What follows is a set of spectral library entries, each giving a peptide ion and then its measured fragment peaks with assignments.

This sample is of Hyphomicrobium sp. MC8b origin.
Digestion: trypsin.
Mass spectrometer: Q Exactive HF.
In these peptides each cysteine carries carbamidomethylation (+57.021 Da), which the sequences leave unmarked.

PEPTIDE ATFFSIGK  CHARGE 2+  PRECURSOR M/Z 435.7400
70.066;0.107
72.081;0.050
74.061;0.141 imm(T)
83.061;0.091
84.045;0.034
84.081;0.147 imm(K-NH3)
86.097;0.423 imm(L/I)
98.985;0.015
100.069;0.014
100.076;0.362
101.072;0.018
110.061;0.102
115.087;0.020
120.081;1.000 imm(F)
127.087;0.141
129.102;0.201 y1-H2O
130.086;0.059 y1-NH3
136.076;0.053
141.103;0.016
145.097;0.391 a2
147.113;0.124 y1
155.082;0.062 b2-H2O
157.134;0.041
169.134;0.015
173.092;0.151 b2
173.129;0.081 internal SI-CO
175.120;0.015
177.102;0.011
185.129;0.011
186.092;0.011
186.124;0.102 y2-H2O
187.109;0.018 y2-NH3
201.123;0.037 internal SI
204.134;0.494 y2
207.114;0.014 internal FS-CO
221.129;0.220 internal TF-CO
231.113;0.035 internal TF-H2O
235.108;0.052 internal FS
249.123;0.058 internal TF
258.143;0.013 internal SIG
267.149;0.196 internal FF-CO
295.144;0.113 internal FF
302.150;0.019 b3-H2O
317.218;0.188 y3
330.181;0.018
364.166;0.148 internal FFS-H2O
369.217;0.011
382.175;0.098 internal FFS
404.251;0.240 y4
465.215;0.013
477.247;0.012
533.307;0.020 y5-H2O
551.318;0.191 y5
698.388;0.075 y6
699.378;0.011
Match confidence: 99%